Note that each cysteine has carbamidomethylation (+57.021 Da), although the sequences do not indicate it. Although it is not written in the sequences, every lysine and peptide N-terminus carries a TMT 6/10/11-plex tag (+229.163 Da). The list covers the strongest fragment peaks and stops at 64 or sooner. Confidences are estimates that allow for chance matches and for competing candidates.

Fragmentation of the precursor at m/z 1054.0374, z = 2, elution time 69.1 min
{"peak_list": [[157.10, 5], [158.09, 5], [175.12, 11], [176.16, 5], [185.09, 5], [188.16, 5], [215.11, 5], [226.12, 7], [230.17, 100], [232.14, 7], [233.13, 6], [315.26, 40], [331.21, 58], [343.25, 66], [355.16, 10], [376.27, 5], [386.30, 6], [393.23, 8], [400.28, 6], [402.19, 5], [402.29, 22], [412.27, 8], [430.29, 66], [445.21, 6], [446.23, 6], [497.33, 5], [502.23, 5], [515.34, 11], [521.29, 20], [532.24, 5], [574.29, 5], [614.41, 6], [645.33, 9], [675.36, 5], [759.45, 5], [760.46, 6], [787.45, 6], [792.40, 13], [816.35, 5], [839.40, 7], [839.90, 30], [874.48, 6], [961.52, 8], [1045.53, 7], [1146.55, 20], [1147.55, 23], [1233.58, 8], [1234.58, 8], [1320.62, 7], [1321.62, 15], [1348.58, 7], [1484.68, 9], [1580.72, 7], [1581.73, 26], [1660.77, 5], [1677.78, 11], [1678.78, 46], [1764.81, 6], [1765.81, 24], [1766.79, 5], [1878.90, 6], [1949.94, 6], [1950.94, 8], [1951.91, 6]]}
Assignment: LSPPYSSPQEFAQDVGR - 0.99
Share of listed intensity explained: 67% | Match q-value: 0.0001 | Observed mass: 2106.060 Da | Residues whose order the peaks leave open: P4-Y5, P8-E10
Interpreted peaks: 175.12 -> y1 | 232.14 -> y2 | 331.21 -> y3 | 446.23 -> y4 | 574.29 -> y5 | 645.33 -> y6 | 792.40 -> y7 | 1146.55 -> y10 | 1233.58 -> y11 | 1320.62 -> y12 | 1580.72 -> y14 | 1677.78 -> y15 | 839.40 -> y15++ | 1764.81 -> y16 | 343.25 -> b1 | 430.29 -> b2 | 787.45 -> b5 | 874.48 -> b6 | 961.52 -> b7 | 158.09 -> y1-NH3 | 215.11 -> y2-NH3 | 1660.77 -> y15-NH3 | 412.27 -> b2-H2O | 315.26 -> a1 | 402.29 -> a2 | 759.45 -> a5 | 1045.53 -> precursor-NH3++ | 157.10 -> internal VG | 185.09 -> internal SP | 226.12 -> internal PQ | 355.16 -> internal PQE | 445.21 -> internal SPPY | 502.23 -> internal PQEF | 532.24 -> internal PPYSS | 230.17 -> whole tag | 1147.55 -> y10 isotope | 1234.58 -> y11 isotope

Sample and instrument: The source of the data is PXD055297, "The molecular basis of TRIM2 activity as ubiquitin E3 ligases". The study covers Homo sapiens and Mus musculus. Conditions of this sample: method: TMT isobaric labelling, high pH reversed-phase fractionation, nanoLC-MS/MS DDA; fraction: fraction 11. Cleavage enzyme: trypsin. Note that fragmentation was by HCD.